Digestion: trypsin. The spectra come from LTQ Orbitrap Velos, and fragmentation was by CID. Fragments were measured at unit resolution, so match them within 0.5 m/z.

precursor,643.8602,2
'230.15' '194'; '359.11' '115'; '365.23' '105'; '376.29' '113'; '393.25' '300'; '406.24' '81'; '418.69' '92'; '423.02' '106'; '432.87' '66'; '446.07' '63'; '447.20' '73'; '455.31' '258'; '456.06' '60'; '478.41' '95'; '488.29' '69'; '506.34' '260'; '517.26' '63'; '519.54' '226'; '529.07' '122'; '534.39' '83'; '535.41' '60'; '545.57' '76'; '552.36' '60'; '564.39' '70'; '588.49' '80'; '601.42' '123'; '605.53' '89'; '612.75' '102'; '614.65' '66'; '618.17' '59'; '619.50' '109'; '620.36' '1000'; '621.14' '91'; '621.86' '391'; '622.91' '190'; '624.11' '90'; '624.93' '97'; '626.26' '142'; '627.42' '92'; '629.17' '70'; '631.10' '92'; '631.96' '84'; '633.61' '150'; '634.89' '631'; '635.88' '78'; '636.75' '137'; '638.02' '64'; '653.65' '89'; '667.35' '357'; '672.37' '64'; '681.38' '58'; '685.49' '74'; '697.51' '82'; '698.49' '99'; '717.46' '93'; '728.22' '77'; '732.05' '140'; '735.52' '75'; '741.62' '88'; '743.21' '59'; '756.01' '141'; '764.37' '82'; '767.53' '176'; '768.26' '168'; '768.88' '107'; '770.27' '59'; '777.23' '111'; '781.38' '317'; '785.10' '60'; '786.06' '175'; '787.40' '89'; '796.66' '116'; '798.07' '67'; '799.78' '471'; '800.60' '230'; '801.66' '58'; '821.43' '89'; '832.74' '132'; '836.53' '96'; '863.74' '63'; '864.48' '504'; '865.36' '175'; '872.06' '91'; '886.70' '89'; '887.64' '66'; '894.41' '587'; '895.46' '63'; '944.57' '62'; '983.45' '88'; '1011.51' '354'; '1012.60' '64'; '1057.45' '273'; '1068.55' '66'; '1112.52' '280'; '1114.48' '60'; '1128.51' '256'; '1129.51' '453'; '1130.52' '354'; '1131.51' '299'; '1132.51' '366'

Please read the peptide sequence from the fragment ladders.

Precursor m/z = 643.8602, charge = 2+, neutral mass = 1285.706 Da.

y ions: C-terminus first, starting mass water plus a proton (19.018):
y 667.35: +648.33 = unidentified residues
y 781.38: +114.03 = N
y 894.41: +113.03 = L/I
Step from the last y ion to MH+: 392.30 = Y with the terminal +229.16

With a proton (1.007) as the starting point, the b ladder from the N-terminus reads:
b1 393.25: +392.24 = Y with the terminal +229.16
b2 506.34: +113.09 = L/I
b3 620.36: +114.02 = N
b4 717.46: +97.10 = P
b5 864.48: +147.02 = F
b6 1011.51: +147.03 = F
b7 1112.52: +101.01 = T
From the end of the b ladder to the whole peptide (MH+, less water): 156.18 = R

This spectrum was matched to [+229.1629]-YLNPFFTR, which has a computed mass of 1285.702 Da. These steps cannot tell L from I.

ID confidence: 99%
Fragment ions: {"a1": 365.23, "b1": 393.25, "y3-NH3": 406.24, "a2": 478.41, "b2-H2O": 488.29, "b2": 506.34, "y4-H2O": 552.36, "b3": 620.36, "p-H2O++": 634.89, "y5": 667.35, "b4": 717.46, "y6-NH3": 764.37, "y6": 781.38, "a5": 836.53, "b5": 864.48, "b5 M+1": 865.36, "y7": 894.41, "y7 M+1": 895.46, "b6": 1011.51, "b6 M+1": 1012.60, "b7": 1112.52}